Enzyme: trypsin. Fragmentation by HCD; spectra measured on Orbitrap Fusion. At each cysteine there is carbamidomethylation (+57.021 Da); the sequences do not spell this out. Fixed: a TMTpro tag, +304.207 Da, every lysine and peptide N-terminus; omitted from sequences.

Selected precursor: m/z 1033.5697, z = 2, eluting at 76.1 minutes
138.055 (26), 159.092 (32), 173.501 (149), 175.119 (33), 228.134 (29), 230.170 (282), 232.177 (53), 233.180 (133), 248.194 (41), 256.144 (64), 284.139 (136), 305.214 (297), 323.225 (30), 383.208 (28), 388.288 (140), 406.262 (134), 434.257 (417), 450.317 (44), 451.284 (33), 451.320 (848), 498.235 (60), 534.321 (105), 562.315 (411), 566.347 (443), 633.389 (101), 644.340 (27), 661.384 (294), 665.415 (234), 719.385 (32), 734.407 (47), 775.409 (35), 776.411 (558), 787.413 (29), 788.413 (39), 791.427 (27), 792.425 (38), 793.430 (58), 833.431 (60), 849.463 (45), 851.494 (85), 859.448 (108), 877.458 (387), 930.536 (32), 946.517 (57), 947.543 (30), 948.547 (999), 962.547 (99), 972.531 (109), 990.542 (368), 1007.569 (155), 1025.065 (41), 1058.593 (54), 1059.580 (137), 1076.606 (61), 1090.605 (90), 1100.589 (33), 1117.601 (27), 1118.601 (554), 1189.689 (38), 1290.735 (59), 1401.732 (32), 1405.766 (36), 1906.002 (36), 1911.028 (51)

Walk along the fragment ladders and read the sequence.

With a charge of 2+, the precursor at m/z 1033.5697 amounts to 2065.125 Da as a neutral molecule.

The y ions, taken from the C-terminus, build up from water plus a proton (19.018):
y1 451.320: +432.302 = K(+304.21)
y2 566.347: +115.027 = D
y3 665.415: +99.068 = V
y4 851.494: +186.079 = W
y5 948.547: +97.053 = P
y6 1076.606: +128.059 = Q
y7 1189.689: +113.083 = L/I
y8 1290.735: +101.046 = T
y9 1405.766: +115.031 = D
Last y -> MH+ (whole peptide): 660.37 = an unread stretch

b-ion series, N-terminus onward, starting at 1.007 (a proton):
b1 434.257: +433.250 = E with the terminal +304.21
b2 562.315: +128.058 = Q
b3 661.384: +99.069 = V
b4 776.411: +115.027 = D
b5 877.458: +101.047 = T
b6 990.542: +113.084 = L/I
b7 1118.601: +128.059 = Q
b9 1401.732: +283.131 = possibly P + W (order not shown)
The whole peptide (MH+ - H2O) lies 646.39 above the last b ion, matching an unread stretch

EQVDTLQPWVDK, calculated mass 2065.134 Da, is the peptide that was matched. The steps do not tell L from I, so the letters chosen there are not shown by the ladders.

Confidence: 0.99
Peak labels:
imm W	159.092
QV internal	228.134
PW-28 internal	256.144
PW internal	284.139
whole tag	305.214
PWV internal	383.208
a1	406.262
b1	434.257
y1	451.320
PWVD internal	498.235
a2	534.321
b2	562.315
y2	566.347
a3	633.389
b3	661.384
y3	665.415
b4	776.411
a5	849.463
y4	851.494
b5-18	859.448
b5	877.458
y5-18	930.536
y5	948.547
a6	962.547
b6-18	972.531
b6	990.542
precursor-17(2+)	1025.065
y6-18	1058.593
y6-17	1059.580
y6	1076.606
a7	1090.605
b7-18	1100.589
b7	1118.601
y7	1189.689
y8	1290.735
b9	1401.732
y9	1405.766